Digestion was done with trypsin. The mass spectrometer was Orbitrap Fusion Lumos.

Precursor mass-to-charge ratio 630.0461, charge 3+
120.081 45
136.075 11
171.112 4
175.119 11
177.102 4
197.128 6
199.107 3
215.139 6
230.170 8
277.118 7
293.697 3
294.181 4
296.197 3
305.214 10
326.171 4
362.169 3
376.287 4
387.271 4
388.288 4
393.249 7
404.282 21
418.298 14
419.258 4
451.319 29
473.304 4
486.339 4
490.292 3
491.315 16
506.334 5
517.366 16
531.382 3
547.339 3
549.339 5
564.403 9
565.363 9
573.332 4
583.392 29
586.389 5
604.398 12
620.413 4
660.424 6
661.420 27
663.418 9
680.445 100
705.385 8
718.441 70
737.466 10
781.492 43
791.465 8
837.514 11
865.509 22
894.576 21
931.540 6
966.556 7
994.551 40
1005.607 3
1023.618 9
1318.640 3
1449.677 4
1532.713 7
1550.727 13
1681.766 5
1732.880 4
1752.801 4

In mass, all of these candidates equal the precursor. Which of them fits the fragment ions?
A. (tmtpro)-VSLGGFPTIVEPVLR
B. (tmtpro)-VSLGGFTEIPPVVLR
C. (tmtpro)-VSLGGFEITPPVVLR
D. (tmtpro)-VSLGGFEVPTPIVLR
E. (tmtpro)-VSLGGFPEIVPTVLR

C - (tmtpro)-VSLGGFEITPPVVLR. b and y ions that find a matching peak: 9 for A, 13 for B, 15 for C, 11 for D and 9 for E.

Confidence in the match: 0.99
Labelled peaks: 120.08 = immonium F, 171.11 = LG internal, 175.12 = y1, 197.13 = PV internal, 199.11 = TP internal, 215.14 = IT internal, 277.12 = FE internal, 294.18 = PPV internal, 296.20 = PVV internal, 305.21 = intact tag, 376.29 = a1, 387.27 = y3, 393.25 = PPVV internal, 404.28 = b1, 473.30 = b2-H2O, 486.34 = y4, 491.32 = b2, 506.33 = PPVVL internal, 583.39 = y5, 586.39 = b3-H2O, 604.40 = b3, 661.42 = b4, 663.42 = y6-NH3, 680.45 = y6, 718.44 = b5, 781.49 = y7, 837.51 = a6, 865.51 = b6, 894.58 = y8, 966.56 = a7, 994.55 = b7, 1005.61 = y9-H2O, 1023.62 = y9